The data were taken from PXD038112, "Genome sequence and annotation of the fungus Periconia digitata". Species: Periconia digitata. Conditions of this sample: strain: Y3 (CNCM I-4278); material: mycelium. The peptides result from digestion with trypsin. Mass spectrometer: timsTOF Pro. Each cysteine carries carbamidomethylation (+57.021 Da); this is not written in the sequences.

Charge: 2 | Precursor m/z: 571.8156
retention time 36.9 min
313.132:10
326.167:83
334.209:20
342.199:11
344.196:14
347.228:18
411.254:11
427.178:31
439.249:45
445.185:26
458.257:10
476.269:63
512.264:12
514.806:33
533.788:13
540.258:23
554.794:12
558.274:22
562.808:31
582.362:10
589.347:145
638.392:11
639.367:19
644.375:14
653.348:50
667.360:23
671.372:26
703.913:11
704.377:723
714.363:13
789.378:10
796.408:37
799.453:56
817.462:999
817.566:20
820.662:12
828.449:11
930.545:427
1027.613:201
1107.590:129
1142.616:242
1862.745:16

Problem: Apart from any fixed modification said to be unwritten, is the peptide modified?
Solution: No.

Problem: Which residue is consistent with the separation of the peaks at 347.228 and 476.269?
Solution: Taking the difference yields 129.041, in agreement with glutamate (E), residue mass 129.043.

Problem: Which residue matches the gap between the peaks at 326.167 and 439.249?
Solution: The peaks are 113.082 apart, matching leucine or isoleucine (L/I) with residue mass 113.084.

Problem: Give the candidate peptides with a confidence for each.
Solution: DPLLDLESLK
Probability correct: 0.99
Could also be: none close

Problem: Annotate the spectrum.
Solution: b3 at 326.167; int LLD at 342.199; y3 at 347.228; b4 at 439.249; y4-18 at 458.257; y4 at 476.269; parent-18(2+) at 562.808; y5 at 589.347; a6 at 639.367; b6 at 667.360; y6 at 704.377; b7 at 796.408; y7-18 at 799.453; y7 at 817.462; y8 at 930.545; y9 at 1027.613; parent at 1142.616